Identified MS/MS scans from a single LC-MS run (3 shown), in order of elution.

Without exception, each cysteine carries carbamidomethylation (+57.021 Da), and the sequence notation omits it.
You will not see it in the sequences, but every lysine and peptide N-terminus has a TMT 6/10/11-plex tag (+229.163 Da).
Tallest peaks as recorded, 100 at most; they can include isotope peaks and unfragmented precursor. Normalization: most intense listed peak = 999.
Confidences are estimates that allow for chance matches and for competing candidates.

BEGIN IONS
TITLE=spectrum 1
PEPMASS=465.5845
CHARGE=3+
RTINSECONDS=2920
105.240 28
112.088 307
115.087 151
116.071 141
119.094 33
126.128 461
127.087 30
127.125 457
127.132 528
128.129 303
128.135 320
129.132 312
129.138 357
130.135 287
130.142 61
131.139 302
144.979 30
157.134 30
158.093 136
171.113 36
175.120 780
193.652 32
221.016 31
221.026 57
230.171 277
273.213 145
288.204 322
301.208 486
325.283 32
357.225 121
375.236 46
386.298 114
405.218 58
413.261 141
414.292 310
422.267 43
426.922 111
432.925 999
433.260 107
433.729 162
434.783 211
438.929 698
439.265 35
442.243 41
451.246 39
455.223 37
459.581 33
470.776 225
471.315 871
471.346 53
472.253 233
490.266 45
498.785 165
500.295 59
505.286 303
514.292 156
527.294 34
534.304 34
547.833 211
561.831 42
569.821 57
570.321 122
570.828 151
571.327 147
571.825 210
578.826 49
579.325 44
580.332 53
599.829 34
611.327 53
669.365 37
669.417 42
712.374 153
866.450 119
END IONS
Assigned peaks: 175.120 y(1); 288.204 y(2); 301.208 b(1); 414.292 b(2); 471.315 b(3); 669.417 b(5); 413.261 b(6)++; 470.776 b(7)++; 158.093 y(1)-NH3; 357.225 y(3)-H3PO4; 472.253 y(4)-H3PO4; 442.243 y(8)-H3PO4++; 498.785 y(9)-H3PO4++; 505.286 b(8)-H3PO4++; 561.831 b(9)-H3PO4++; 273.213 a(1); 386.298 a(2); 432.925 p-H3PO4+++; 459.581 p-H2O+++; 171.113 LG internal; 112.088 imm. R-NH3; 230.171 tag ion; 126.128 tag reporter; 127.125 tag reporter; 127.132 tag reporter; 128.129 tag reporter; 128.135 tag reporter; 129.132 tag reporter; 129.138 tag reporter; 130.135 tag reporter; 130.142 tag reporter; 131.139 tag reporter; 433.260 p-H3PO4+++ isotope
Best candidate: ALGPTRDS[Phospho]LR 0.95

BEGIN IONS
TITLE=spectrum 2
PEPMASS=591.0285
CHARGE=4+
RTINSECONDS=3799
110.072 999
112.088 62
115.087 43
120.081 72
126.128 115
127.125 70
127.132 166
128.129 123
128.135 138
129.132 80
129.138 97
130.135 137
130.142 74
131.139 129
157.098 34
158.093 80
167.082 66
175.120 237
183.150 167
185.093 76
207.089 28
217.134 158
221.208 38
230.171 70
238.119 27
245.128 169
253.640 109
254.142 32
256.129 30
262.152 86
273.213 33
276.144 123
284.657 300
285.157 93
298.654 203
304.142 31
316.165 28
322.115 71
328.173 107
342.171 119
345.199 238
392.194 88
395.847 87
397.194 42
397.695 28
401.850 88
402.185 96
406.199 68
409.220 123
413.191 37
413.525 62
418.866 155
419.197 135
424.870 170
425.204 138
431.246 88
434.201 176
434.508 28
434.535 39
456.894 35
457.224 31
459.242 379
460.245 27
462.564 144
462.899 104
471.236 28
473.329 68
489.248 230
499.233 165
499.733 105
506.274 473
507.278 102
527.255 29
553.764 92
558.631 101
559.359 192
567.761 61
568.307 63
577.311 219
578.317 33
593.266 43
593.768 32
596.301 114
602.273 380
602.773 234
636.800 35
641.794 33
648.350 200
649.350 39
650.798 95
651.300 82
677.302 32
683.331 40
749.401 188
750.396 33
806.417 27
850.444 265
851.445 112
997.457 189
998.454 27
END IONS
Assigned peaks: 175.120 y(1); 262.152 y(2); 409.220 y(3); 506.274 y(4); 253.640 y(4)++; 577.311 y(5); 648.350 y(6); 749.401 y(7); 850.444 y(8); 345.199 b(1); 459.242 b(2); 596.301 b(3); 298.654 b(3)++; 683.331 b(4); 342.171 b(4)++; 406.199 b(5)++; 997.457 b(7); 499.233 b(7)++; 567.761 b(8)++; 434.508 b(9)+++; 158.093 y(1)-NH3; 245.128 y(2)-NH3; 392.194 y(3)-NH3; 489.248 y(4)-NH3; 316.165 y(6)-NH3++; 397.194 b(5)-H2O++; 602.273 b(9)-H3PO4++; 650.798 b(10)-H3PO4++; 431.246 a(2); 568.307 a(3); 110.072 imm. H; 112.088 imm. R-NH3; 120.081 imm. F; 230.171 tag ion; 126.128 tag reporter; 127.125 tag reporter; 127.132 tag reporter; 128.129 tag reporter; 128.135 tag reporter; 129.132 tag reporter; 129.138 tag reporter; 130.135 tag reporter; 130.142 tag reporter; 131.139 tag reporter; 254.142 y(4)++ isotope; 397.695 b(5)-H2O++ isotope; 460.245 b(2) isotope; 499.733 b(7)++ isotope; 507.278 y(4) isotope; 578.317 y(5) isotope; 602.773 b(9)-H3PO4++ isotope; 649.350 y(6) isotope; 651.300 b(10)-H3PO4++ isotope; 851.445 y(8) isotope; 998.454 b(7) isotope
Best candidate: DNHSQADHS[Phospho]PLTTAAPFSR 0.99

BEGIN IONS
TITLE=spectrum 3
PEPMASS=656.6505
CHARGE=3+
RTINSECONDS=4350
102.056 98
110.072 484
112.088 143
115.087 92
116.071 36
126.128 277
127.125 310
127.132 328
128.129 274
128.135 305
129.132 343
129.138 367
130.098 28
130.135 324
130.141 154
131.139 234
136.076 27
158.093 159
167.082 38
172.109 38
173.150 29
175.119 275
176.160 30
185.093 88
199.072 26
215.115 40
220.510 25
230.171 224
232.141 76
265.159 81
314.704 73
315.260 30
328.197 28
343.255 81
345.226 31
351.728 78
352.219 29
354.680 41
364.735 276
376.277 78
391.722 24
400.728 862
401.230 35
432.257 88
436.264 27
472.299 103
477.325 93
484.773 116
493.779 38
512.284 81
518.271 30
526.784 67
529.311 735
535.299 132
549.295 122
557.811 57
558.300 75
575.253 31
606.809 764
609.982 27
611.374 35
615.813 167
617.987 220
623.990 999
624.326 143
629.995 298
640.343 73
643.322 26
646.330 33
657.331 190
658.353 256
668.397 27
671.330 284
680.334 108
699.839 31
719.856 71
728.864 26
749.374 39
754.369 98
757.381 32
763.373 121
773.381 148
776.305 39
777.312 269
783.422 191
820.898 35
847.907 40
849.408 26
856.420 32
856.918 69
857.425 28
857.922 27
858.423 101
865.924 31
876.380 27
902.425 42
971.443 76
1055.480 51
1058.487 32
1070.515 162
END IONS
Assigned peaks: 175.119 y(1); 232.141 y(2); 345.226 y(3); 432.257 y(4); 529.311 y(5); 265.159 y(5)++; 658.353 y(6); 773.381 y(7); 902.425 y(8); 343.255 b(1); 472.299 b(2); 314.704 b(3)++; 400.728 b(5)++; 158.093 y(1)-NH3; 215.115 y(2)-NH3; 328.197 y(3)-NH3; 512.284 y(5)-NH3; 640.343 y(6)-H2O; 971.443 y(9)-H3PO4; 1070.515 y(10)-H3PO4; 699.839 y(13)-H3PO4++; 611.374 b(3)-NH3; 668.397 b(4)-NH3; 783.422 b(5)-NH3; 391.722 b(5)-H2O++; 484.773 b(7)-H3PO4++; 549.295 b(8)-H3PO4++; 606.809 b(9)-H3PO4++; 671.330 b(10)-H3PO4++; 719.856 b(11)-H3PO4++; 763.373 b(12)-H3PO4++; 315.260 a(1); 623.990 p-H3PO4+++; 167.082 PS-H2O internal; 185.093 PS internal; 102.056 imm. E; 112.088 imm. R-NH3; 230.171 tag ion; 126.128 tag reporter; 127.125 tag reporter; 127.132 tag reporter; 128.129 tag reporter; 128.135 tag reporter; 129.132 tag reporter; 129.138 tag reporter; 130.135 tag reporter; 130.141 tag reporter; 131.139 tag reporter; 401.230 b(5)++ isotope; 624.326 p-H3PO4+++ isotope
Best candidate: LERGDVS[Phospho]EDEPSLGR 0.99

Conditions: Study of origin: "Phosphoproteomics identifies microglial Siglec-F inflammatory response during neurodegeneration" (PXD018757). Species sampled: Mus musculus. Sample conditions: method: TMT labelled, phosphopeptide enrichment, LC-MS/MS. Protease for the digest: trypsin. Fragmentation: HCD.